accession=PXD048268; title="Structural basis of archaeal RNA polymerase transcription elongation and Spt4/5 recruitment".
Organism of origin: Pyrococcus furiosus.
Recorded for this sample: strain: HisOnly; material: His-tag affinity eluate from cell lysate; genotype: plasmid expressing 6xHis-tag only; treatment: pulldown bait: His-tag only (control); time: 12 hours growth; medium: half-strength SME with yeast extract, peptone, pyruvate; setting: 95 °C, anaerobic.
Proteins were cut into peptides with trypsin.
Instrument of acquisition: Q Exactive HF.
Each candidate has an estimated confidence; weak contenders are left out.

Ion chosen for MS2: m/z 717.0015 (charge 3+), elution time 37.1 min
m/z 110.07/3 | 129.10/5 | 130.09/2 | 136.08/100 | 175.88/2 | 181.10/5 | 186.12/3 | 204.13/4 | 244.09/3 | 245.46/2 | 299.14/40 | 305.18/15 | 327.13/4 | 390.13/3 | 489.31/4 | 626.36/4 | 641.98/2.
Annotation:
136.08: imm Y
299.14: a2
305.18: y3
129.10: y1-H2O
327.13: b2
489.31: y5
204.13: y2
186.12: y2-H2O
110.07: imm H
244.09: int QD
130.09: y1-NH3
Top hit: YYQDYTDM(+15.99)LNSLHAITGK - 0.90
PTMs: oxidation on M8
Formula: C95H141N23O32S
Theoretical neutral mass: 2147.9834 Da
Mass error: -0.3 ppm
Share of listed intensity explained: 91%
Source protein: CRISPR system Cmr subunit Cmr6 (cmr6, Q8U1T1)
Location: 95-112
Protein's organism: Pyrococcus furiosus